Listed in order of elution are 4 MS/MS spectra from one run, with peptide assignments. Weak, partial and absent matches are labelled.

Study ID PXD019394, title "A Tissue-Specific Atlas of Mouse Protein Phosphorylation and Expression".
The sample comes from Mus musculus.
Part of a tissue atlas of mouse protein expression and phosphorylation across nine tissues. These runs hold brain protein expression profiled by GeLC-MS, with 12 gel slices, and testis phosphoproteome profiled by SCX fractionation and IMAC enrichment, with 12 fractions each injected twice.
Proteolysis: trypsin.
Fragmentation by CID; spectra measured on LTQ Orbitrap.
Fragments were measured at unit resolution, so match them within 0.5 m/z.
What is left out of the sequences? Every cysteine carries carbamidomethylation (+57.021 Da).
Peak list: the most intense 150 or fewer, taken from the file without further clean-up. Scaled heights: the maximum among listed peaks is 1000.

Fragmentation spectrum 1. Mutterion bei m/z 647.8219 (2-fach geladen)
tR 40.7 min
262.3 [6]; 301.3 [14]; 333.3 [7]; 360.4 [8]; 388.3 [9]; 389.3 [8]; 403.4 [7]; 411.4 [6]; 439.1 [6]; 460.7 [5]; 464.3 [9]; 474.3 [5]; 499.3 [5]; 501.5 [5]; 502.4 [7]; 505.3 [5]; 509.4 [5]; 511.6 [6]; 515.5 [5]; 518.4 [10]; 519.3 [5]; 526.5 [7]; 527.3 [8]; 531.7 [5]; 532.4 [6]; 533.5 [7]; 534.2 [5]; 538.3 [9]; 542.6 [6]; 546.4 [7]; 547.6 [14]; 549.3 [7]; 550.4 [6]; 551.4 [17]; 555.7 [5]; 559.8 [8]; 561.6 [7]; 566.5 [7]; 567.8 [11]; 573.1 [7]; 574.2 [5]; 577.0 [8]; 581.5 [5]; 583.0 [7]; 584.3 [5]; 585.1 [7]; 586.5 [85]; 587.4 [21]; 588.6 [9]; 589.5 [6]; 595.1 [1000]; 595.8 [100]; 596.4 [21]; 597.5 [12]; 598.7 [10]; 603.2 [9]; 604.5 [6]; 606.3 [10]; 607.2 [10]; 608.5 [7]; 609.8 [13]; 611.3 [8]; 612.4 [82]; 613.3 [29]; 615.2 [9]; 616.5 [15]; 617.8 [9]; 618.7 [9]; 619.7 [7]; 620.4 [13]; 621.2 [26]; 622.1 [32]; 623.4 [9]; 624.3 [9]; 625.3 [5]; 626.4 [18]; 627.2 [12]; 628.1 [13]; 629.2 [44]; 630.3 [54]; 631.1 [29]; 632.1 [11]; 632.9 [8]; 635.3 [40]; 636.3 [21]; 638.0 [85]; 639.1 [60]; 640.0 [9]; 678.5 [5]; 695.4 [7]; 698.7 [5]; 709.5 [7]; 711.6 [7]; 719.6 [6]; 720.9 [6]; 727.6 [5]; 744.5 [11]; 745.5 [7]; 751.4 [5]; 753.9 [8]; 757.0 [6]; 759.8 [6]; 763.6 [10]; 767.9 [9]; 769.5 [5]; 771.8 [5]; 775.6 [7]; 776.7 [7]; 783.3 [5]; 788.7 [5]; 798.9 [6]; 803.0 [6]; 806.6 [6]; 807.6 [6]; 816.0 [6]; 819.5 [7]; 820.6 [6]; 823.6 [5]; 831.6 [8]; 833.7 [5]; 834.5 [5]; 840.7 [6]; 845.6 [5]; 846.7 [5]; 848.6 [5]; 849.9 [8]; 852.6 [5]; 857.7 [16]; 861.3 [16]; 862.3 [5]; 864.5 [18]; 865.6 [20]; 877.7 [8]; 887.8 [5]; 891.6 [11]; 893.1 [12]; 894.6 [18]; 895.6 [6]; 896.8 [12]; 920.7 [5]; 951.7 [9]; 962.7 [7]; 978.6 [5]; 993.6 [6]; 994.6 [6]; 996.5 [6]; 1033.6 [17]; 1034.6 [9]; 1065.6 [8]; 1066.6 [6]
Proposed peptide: TCAAQLVSYPGK 0.60
Explained peaks: no ion series assigned

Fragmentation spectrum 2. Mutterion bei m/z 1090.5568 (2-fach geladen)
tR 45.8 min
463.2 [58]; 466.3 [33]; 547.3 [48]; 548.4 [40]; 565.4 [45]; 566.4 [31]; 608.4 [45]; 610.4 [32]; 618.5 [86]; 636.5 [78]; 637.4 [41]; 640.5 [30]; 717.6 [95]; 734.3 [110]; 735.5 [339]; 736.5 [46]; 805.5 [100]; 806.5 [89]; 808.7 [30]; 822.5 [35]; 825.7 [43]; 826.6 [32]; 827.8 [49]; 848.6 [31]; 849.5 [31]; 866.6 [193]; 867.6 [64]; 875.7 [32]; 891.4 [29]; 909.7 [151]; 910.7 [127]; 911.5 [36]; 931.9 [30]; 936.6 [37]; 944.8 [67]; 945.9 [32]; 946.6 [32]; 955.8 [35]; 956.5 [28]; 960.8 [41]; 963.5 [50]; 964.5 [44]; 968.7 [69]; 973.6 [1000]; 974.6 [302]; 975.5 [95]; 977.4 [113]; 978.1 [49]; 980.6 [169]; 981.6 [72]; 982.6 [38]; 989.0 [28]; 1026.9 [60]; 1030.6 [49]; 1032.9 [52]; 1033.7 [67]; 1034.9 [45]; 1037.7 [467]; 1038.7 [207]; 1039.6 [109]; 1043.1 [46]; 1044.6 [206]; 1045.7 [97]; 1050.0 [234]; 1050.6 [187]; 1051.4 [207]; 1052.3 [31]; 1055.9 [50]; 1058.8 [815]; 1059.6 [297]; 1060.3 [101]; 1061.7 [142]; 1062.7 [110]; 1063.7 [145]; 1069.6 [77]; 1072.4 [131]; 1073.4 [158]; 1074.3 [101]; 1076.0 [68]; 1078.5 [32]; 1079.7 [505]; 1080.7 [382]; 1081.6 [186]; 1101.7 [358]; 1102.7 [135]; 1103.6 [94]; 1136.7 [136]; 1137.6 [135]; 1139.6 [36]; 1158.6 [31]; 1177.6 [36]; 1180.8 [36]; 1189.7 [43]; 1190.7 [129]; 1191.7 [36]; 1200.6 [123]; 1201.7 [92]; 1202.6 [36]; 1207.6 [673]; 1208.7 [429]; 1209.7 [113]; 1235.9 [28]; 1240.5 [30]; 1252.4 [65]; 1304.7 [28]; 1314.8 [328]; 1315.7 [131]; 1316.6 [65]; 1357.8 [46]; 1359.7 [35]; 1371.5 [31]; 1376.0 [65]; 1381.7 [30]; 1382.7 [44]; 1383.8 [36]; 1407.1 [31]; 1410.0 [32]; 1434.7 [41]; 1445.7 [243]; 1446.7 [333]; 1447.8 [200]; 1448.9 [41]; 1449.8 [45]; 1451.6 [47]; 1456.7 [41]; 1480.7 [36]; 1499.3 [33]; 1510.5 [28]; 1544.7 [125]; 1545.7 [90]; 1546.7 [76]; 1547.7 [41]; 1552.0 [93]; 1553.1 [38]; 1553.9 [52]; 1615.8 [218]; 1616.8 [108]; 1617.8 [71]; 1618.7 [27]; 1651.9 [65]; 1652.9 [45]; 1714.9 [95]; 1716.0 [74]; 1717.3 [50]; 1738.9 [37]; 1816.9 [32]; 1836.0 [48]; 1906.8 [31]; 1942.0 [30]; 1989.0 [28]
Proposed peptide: GGLHTVAVMNVGAPAAGM[Oxidation]NAAVR 0.99
Chemical formula: C91H154N30O28S2
Theoretical neutral mass: 2179.0990 Da
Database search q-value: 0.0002
Explained peaks: [(734.3, "y7+"), (805.5, "y8+"), (973.6, "y10+"), (1044.6, "y11+"), (1101.7, "y12+"), (1200.6, "y13+"), (1314.8, "y14+"), (1445.7, "y15+"), (1544.7, "y16+"), (1615.8, "y17+"), (1714.9, "y18+"), (977.4, "y20++"), (466.3, "b5+"), (565.4, "b6+"), (636.5, "b7+"), (735.5, "b8+"), (866.6, "b9+"), (980.6, "b10+"), (1079.7, "b11+"), (1136.7, "b12+"), (1207.6, "b13+"), (1304.7, "b14+"), (1446.7, "b16+"), (1836.0, "b20+"), (956.5, "y10-NH3+"), (547.3, "b6-H2O+"), (618.5, "b7-H2O+"), (717.6, "b8-H2O+"), (848.6, "b9-H2O+"), (963.5, "b10-NH3+"), (1061.7, "b11-H2O+"), (1189.7, "b13-H2O+"), (1190.7, "b13-NH3+"), (1357.8, "b15-H2O+"), (1989.0, "b22-NH3+"), (608.4, "a7+"), (637.4, "b7+ 13C"), (736.5, "b8+ 13C"), (867.6, "b9+ 13C"), (974.6, "y10+ 13C"), (981.6, "b10+ 13C"), (1045.7, "y11+ 13C"), (1080.7, "b11+ 13C"), (1102.7, "y12+ 13C"), (1191.7, "b13-NH3+ 13C"), (1201.7, "y13+ 13C"), (1208.7, "b13+ 13C"), (1315.7, "y14+ 13C"), (1447.8, "b16+ 13C"), (1545.7, "y16+ 13C"), (1616.8, "y17+ 13C"), (1716.0, "y18+ 13C")]

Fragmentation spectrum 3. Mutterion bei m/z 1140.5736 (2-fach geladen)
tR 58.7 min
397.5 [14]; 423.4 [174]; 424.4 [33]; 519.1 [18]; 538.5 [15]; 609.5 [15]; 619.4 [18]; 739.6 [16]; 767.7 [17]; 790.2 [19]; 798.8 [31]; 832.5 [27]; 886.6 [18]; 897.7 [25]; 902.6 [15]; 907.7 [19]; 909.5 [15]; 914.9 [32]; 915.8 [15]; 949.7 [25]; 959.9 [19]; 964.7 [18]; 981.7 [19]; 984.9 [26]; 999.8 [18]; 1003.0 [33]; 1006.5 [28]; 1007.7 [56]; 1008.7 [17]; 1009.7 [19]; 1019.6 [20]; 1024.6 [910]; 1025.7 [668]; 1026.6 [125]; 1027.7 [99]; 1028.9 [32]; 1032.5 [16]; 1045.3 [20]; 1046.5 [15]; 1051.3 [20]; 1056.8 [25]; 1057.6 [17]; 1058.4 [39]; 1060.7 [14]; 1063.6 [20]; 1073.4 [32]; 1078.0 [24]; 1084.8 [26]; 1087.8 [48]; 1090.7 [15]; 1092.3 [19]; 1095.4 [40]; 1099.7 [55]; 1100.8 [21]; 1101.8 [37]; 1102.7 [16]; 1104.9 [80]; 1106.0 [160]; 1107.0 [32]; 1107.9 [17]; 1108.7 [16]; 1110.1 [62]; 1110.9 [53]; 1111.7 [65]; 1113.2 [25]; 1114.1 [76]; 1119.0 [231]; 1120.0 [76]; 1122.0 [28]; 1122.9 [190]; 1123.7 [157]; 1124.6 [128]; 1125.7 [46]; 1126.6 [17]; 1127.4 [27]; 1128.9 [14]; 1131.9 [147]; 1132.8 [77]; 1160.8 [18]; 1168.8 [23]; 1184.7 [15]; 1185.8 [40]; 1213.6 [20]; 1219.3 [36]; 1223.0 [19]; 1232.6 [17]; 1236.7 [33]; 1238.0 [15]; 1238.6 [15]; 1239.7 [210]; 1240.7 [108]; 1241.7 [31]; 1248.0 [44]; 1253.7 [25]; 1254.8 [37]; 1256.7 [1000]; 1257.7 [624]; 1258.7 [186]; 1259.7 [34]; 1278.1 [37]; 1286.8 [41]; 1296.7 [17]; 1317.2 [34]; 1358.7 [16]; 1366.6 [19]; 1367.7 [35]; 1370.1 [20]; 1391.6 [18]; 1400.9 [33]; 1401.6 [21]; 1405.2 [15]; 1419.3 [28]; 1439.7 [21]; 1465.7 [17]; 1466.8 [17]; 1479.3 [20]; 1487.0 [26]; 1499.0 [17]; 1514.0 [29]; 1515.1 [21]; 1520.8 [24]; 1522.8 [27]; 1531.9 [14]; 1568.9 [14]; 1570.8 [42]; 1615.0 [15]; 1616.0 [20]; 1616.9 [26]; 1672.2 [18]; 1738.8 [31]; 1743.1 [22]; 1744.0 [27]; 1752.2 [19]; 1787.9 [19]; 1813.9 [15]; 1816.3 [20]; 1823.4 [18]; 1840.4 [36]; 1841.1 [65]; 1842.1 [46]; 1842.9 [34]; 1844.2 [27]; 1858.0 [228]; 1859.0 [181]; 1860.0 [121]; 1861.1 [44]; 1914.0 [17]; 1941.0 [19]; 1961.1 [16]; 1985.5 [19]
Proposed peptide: RGITNLCVIGGDGSLTGADTFR 0.90
Chemical formula: C95H158N30O33S
Theoretical neutral mass: 2279.1328 Da
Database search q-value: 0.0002
Explained peaks: [(423.4, "y3+"), (1024.6, "y10+"), (1253.7, "y13+"), (1738.8, "y17+"), (1027.7, "b9+"), (1084.8, "b10+"), (1256.7, "b12+"), (1400.9, "b14+"), (1514.0, "b15+"), (1743.1, "b18+"), (1858.0, "b19+"), (1006.5, "y10-H2O+"), (1007.7, "y10-NH3+"), (897.7, "b8-NH3+"), (1239.7, "b12-NH3+"), (1841.1, "b19-NH3+"), (1056.8, "a10+"), (1131.9, "precursor-H2O++"), (424.4, "y3+ 13C"), (1008.7, "y10-NH3+ 13C"), (1025.7, "y10+ 13C"), (1028.9, "b9+ 13C"), (1240.7, "b12-NH3+ 13C"), (1257.7, "b12+ 13C"), (1515.1, "b15+ 13C"), (1744.0, "b18+ 13C"), (1842.1, "b19-NH3+ 13C"), (1859.0, "b19+ 13C")]

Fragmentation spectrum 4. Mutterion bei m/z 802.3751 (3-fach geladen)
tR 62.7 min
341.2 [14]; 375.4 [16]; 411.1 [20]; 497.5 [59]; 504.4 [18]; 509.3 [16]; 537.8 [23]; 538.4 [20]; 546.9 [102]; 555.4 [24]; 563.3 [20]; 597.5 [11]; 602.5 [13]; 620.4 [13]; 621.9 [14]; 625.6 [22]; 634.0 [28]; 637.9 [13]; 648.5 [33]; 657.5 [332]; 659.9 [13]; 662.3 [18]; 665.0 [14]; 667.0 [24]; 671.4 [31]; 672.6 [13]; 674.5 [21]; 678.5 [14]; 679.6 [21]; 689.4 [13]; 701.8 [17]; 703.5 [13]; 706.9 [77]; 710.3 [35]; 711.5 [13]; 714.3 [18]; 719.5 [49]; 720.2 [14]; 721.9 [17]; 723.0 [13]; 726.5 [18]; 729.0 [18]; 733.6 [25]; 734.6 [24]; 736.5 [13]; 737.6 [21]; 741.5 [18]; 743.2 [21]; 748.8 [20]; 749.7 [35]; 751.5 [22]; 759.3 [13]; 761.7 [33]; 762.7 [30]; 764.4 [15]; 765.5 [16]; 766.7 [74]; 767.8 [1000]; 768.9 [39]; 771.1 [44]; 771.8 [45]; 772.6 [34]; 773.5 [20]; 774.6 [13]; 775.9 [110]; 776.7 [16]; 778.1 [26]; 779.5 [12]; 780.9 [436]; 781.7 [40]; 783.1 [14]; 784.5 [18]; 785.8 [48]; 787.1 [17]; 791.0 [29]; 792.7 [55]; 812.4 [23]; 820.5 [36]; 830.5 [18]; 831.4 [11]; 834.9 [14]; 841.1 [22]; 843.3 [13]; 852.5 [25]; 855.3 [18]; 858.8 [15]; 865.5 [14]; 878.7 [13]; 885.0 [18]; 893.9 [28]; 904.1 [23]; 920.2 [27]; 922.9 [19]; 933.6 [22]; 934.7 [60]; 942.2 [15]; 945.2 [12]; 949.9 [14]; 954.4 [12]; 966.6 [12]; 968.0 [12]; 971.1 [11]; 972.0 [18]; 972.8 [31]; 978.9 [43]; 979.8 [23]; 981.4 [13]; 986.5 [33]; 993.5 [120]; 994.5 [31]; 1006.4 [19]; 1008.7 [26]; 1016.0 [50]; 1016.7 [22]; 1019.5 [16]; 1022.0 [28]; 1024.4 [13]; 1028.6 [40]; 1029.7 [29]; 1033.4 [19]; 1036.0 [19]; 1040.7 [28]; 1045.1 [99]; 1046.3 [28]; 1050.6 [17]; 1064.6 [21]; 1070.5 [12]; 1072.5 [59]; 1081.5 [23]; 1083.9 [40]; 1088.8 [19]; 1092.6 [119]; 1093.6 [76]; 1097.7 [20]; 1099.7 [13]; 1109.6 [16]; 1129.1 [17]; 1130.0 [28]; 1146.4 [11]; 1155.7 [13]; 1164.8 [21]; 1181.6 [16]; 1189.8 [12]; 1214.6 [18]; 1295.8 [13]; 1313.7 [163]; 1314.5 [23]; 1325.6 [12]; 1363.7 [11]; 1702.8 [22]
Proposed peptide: RNEDEEGYVPTSYVEVYLDK 0.99
Chemical formula: C106H157N25O39
Theoretical neutral mass: 2404.1071 Da
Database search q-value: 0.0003
Explained peaks: [(538.4, "y4+"), (766.7, "y6+"), (1028.6, "y8+"), (1313.7, "y11+"), (657.5, "y11++"), (993.5, "b8+"), (1092.6, "b9+"), (546.9, "b9++"), (771.1, "b13++"), (820.5, "b14++"), (934.7, "b16++"), (1097.7, "y9-H2O+"), (812.4, "b7-H2O+"), (994.5, "b8+ 13C"), (1029.7, "y8+ 13C"), (1093.6, "b9+ 13C"), (1314.5, "y11+ 13C")]